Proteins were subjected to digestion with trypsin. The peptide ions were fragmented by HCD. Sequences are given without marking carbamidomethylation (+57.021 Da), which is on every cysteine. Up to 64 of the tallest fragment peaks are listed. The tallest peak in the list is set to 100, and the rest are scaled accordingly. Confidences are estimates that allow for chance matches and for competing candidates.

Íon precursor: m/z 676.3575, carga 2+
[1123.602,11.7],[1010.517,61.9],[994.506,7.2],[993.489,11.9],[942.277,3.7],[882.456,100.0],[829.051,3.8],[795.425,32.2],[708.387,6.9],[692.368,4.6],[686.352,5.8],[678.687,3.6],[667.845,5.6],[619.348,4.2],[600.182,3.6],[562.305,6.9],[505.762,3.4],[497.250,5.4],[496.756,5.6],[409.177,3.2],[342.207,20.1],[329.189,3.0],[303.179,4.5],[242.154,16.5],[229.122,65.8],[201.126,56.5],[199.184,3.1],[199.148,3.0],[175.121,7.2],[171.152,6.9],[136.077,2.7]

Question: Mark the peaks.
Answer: 175.121 = y1, 303.179 = y2, 708.387 = y5, 795.425 = y6, 882.456 = y7, 1010.517 = y8, 505.762 = y8^2, 1123.602 = y9, 562.305 = y9^2, 229.122 = b2, 342.207 = b3, 993.489 = y8-NH3, 496.756 = y8-H2O^2, 497.250 = y8-NH3^2, 201.126 = a2, 667.845 = precursor-NH3^2, 242.154 = LQ internal, 329.189 = LQS internal, 136.077 = immonium Y

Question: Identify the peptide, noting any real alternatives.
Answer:
- DLLQSSYNKQR (confident)

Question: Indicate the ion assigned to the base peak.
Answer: m/z 882.456 is labelled y7, which refers to the last 7 residues (SSYNKQR), charge 1+.

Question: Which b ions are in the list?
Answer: b2 and b3.

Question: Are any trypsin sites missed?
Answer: Cleavage did not occur after K9; the total is 1.